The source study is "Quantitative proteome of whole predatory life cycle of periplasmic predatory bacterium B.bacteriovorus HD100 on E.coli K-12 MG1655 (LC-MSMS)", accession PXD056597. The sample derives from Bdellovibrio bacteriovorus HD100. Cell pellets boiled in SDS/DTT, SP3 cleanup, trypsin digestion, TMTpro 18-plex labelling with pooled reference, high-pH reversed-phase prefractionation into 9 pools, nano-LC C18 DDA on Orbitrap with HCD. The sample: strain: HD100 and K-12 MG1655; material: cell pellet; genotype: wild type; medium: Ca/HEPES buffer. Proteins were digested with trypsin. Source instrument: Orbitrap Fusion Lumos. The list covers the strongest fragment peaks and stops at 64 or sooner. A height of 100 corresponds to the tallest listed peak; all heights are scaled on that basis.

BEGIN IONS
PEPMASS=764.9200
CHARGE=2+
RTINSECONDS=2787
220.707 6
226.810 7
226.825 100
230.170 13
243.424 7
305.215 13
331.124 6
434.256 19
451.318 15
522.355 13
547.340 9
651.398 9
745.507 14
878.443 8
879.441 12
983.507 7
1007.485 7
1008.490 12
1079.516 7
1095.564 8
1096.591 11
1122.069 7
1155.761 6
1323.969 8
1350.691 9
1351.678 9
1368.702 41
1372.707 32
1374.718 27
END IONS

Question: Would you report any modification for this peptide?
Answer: Yes, the peptide carries a TMTpro tag on the N-terminus and a TMTpro tag on K8.

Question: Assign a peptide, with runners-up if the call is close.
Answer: [TMTpro]-ELTDDEAK[TMTpro] (0.99)

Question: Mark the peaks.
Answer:
- b1+, 434.256
- y1+, 451.318
- intact tag, 305.215
- y2+, 522.355
- y3+, 651.398
- b2+, 547.340
- b5+, 878.443
- b6+, 1007.485

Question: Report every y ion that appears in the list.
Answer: y1, y2 and y3.

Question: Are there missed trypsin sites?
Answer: It has none.

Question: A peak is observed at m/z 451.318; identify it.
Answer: Assignment for m/z 451.318: y1+, i.e. the last residue (K), charge 1+.